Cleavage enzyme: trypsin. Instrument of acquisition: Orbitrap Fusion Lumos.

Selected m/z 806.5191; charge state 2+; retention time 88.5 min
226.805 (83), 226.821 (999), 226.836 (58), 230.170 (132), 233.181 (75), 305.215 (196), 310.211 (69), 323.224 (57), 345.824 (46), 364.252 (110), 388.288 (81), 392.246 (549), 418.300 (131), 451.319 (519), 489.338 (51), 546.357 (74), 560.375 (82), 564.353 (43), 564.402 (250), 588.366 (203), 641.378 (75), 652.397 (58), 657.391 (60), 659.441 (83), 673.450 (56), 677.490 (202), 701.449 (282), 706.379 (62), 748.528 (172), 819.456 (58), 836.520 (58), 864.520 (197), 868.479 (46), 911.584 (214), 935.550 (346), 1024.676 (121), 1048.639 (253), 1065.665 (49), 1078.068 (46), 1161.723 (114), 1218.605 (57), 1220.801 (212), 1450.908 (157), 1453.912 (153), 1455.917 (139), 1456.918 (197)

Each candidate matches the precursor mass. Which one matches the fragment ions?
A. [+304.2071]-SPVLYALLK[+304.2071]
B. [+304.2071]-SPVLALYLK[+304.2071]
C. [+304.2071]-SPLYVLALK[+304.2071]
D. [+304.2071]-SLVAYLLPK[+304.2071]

It is A, [+304.2071]-SPVLYALLK[+304.2071]. Matching b and y ions: 14 for A, 10 for B, 8 for C and 4 for D.

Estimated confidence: near certain, 99%
Marked peaks: 305.215 (intact tag), 310.211 (PVL internal), 364.252 (a1), 392.246 (b1), 451.319 (y1), 560.375 (a3), 564.402 (y2), 588.366 (b3), 677.490 (y3), 701.449 (b4), 748.528 (y4), 836.520 (a5), 864.520 (b5), 911.584 (y5), 935.550 (b6), 1024.676 (y6), 1048.639 (b7), 1161.723 (b8), 1220.801 (y8)